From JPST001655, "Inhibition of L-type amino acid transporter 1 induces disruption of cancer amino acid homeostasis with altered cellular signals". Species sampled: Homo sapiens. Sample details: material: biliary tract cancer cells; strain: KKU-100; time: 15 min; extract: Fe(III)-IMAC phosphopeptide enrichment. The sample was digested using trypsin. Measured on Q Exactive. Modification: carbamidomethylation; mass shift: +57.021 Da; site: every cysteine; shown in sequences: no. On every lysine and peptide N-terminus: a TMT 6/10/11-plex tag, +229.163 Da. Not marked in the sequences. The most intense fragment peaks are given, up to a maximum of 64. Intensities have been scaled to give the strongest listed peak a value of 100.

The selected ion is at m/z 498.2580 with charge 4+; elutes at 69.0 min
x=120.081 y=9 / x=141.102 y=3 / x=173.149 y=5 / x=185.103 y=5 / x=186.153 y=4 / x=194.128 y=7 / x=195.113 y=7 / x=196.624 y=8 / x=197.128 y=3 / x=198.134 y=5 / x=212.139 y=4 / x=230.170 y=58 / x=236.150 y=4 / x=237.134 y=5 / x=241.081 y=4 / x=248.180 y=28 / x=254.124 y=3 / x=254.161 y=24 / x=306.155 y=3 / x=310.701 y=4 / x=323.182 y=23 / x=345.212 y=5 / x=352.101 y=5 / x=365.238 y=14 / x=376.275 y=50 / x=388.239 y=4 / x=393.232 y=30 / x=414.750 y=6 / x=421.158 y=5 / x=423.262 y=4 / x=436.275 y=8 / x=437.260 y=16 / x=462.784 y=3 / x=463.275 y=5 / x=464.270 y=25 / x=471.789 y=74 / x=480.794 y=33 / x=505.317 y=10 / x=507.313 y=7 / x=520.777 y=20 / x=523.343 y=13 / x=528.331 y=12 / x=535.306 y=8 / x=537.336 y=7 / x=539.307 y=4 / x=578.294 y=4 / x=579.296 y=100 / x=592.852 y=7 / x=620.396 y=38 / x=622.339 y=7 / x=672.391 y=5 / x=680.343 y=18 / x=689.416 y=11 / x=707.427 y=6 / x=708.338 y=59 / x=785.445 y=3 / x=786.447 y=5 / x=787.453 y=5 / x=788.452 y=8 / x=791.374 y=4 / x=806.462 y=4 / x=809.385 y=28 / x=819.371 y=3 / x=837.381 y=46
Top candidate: YADEEIPRS(ph)PFK
Estimated confidence: very strong
Modifications: phosphorylation on S9
Molecular formula: C82[13C]8H139N18[15N]2O28P
Monoisotopic mass: 1989.0014 Da
Intensity explained: 70%
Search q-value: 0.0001
Taxon: Homo sapiens
Measured neutral mass: 1989.003 Da
Ion assignments: 120.081 is imm(F) | 230.170 is whole tag | 254.161 is int. PR | 310.701 is y3++ | 345.212 is y4-H3PO4++ | 365.238 is a1+ | 376.275 is y1+ | 393.232 is b1+ | 421.158 is int. PRS(ph) | 423.262 is y5-H3PO4++ | 436.275 is a2+ | 464.270 is b2+ | 471.789 is y6-H3PO4++ | 520.777 is y6++ | 523.343 is y2+ | 528.331 is y7-H3PO4++ | 579.296 is b3+ | 592.852 is y8-H3PO4++ | 620.396 is y3+ | 680.343 is a4+ | 689.416 is y4-H3PO4+ | 708.338 is b4+ | 809.385 is a5+ | 819.371 is b5-H2O+ | 837.381 is b5+